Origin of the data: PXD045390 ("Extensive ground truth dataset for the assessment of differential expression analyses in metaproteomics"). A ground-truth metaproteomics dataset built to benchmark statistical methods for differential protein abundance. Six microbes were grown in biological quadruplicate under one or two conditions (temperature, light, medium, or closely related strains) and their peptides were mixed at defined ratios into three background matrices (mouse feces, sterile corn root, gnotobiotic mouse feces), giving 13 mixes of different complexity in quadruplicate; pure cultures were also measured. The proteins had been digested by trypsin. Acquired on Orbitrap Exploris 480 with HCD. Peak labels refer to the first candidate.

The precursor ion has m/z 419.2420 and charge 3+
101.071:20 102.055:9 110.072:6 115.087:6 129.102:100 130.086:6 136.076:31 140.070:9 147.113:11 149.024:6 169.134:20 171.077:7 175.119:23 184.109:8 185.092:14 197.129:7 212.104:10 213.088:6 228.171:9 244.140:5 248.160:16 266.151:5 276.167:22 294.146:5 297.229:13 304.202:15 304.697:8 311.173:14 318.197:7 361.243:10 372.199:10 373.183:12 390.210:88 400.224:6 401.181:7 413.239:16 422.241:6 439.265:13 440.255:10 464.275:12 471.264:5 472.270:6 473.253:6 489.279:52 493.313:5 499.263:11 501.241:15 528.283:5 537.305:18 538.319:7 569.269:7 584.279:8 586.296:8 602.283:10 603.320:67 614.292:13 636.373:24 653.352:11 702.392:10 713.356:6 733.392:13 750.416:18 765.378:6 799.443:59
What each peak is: 390.210 = y3, 603.320 = y5, 799.443 = y7, 489.279 = y4, 636.373 = b6-NH3, 175.119 = y1, 276.167 = y2, 101.071 = a1, 169.134 = internal PV-CO, 750.416 = b7-NH3, 537.305 = b5-NH3, 413.239 = precursor-H2O 3+, 311.173 = b3-H2O, 439.265 = b4-H2O, 464.275 = y8 2+, 373.183 = y3-NH3, 212.104 = b2-H2O, 372.199 = y3-H2O, 440.255 = b4-NH3, 702.392 = y6, 228.171 = internal VK, 586.296 = y5-NH3, 197.129 = internal PV, 318.197 = b6-H2O 2+, 213.088 = b2-NH3, 400.224 = y7 2+, 471.264 = y4-H2O
Peptide call: QTVKPVNVNTR
Certainty: 99%
Modified residues: none; Chemical formula: C53H94N18O17; Mass error: -0.2 ppm; Backbone bonds with an ion: 8 of 10; Observed mass: 1254.704 Da